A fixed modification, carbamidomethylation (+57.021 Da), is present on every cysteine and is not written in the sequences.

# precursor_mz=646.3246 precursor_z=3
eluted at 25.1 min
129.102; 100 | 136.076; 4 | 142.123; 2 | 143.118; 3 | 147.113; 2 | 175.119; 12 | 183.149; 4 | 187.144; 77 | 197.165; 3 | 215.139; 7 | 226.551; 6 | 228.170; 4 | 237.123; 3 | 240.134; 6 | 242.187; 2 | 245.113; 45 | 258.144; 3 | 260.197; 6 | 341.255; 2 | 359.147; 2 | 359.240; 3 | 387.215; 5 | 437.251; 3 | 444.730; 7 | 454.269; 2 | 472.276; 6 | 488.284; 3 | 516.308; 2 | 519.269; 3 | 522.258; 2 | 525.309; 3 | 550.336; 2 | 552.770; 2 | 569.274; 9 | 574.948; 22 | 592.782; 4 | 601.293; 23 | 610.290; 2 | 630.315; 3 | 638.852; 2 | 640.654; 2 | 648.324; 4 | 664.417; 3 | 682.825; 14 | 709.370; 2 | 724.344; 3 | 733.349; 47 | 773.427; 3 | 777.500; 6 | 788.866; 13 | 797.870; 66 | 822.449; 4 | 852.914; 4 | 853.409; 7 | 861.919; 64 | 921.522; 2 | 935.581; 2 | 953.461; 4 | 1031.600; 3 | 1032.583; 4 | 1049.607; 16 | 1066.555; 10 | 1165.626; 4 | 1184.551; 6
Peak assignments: 175.12 = y1 | 359.24 = y3 | 488.28 = y4 | 773.43 = y6 | 387.22 = y6++ | 444.73 = y7++ | 552.77 = y9++ | 601.29 = y10++ | 682.83 = y11++ | 733.35 = y12++ | 797.87 = y13++ | 861.92 = y14++ | 574.95 = y14+++ | 215.14 = b2 | 472.28 = b4 | 1184.55 = y10-NH3 | 592.78 = y10-NH3++ | 724.34 = y12-H2O++ | 788.87 = y13-H2O++ | 852.91 = y14-H2O++ | 853.41 = y14-NH3++ | 454.27 = b4-H2O | 187.14 = a2 | 640.65 = precursor-NH3+++ | 240.13 = int. KE-H2O | 242.19 = int. IK | 258.14 = int. KE | 522.26 = int. KETY | 136.08 = imm(Y)
Candidate: TIKETYPSEDREEIAR (confident, 99%)
Monoisotopic mass: 1935.9538 Da | Error: -0.9 ppm | Intensity explained: 61% | Cleavages seen: 11 of 15 | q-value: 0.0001 | Protein: PDZ domain-containing protein (Ferpe_1159, H9UCL5) | Protein's organism: Fervidobacterium pennivorans | Order taken from the database: T1-I2, S8-E9, R11-E12, I14-A15

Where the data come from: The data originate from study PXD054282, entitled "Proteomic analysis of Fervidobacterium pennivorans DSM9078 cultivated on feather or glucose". In terms of species, the sample is from Fervidobacterium pennivorans DSM 9078. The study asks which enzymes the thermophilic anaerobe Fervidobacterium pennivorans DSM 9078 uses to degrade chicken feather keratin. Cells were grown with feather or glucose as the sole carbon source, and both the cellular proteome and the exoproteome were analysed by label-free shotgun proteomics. Proteins were extracted by bead-beating, briefly run into SDS-PAGE as a single band, alkylated and digested with trypsin. Peptides were analysed on an Orbitrap Exploris 480 in data-dependent mode and quantified by spectral counting. Enzyme used for proteolysis: trypsin. Acquisition was done on Orbitrap Exploris 480.